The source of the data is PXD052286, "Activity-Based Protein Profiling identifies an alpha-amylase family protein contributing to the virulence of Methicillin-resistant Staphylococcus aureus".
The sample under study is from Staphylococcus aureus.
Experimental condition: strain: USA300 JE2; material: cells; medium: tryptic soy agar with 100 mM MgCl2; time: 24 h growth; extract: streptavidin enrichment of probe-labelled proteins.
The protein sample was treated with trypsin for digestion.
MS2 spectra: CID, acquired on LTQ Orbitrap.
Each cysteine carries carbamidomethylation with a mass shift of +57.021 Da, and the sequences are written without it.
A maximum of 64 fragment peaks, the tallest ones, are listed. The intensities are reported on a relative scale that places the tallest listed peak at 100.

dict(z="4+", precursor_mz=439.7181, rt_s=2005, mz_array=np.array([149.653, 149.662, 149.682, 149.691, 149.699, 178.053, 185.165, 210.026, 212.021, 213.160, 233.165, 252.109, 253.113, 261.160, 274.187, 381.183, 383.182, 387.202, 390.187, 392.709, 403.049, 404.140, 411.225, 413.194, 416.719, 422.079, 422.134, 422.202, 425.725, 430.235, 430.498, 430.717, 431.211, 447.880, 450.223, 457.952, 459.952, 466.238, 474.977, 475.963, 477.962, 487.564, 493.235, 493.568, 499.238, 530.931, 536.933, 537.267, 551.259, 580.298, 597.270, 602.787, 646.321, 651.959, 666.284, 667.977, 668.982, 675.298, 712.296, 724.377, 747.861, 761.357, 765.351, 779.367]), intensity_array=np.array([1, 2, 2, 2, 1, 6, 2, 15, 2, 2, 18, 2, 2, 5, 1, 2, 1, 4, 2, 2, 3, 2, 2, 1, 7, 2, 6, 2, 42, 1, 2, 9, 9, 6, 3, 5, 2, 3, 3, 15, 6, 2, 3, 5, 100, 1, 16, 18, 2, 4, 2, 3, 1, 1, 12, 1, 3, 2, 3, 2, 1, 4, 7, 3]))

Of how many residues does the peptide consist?
Residues: 15.

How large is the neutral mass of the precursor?
1754.843 Da, found by subtracting 1.00728 from the m/z and multiplying the difference by 4.

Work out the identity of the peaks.
233.165	a2+
261.160	b2+
387.202	b10+++
413.194	y7++
447.880	y11+++
499.238	y13+++
536.933	y14+++
537.267	y14+++ 13C
580.298	b10++
597.270	y5+
602.787	y10++
712.296	y6+
747.861	b13++

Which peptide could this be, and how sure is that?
{"FIGPHLEHLDMFGDK": "firm, 99%"}

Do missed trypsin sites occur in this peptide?
The peptide contains none.

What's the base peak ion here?
m/z 499.238 is labelled y13+++, which refers to the last 13 residues (GPHLEHLDMFGDK), charge 3+.

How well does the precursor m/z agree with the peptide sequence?
Calculated m/z: 439.7185; error: -1.0 ppm.

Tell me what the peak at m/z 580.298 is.
The peak at m/z 580.298 is assigned to b10++, which represents the first 10 residues (FIGPHLEHLD), charge 2+.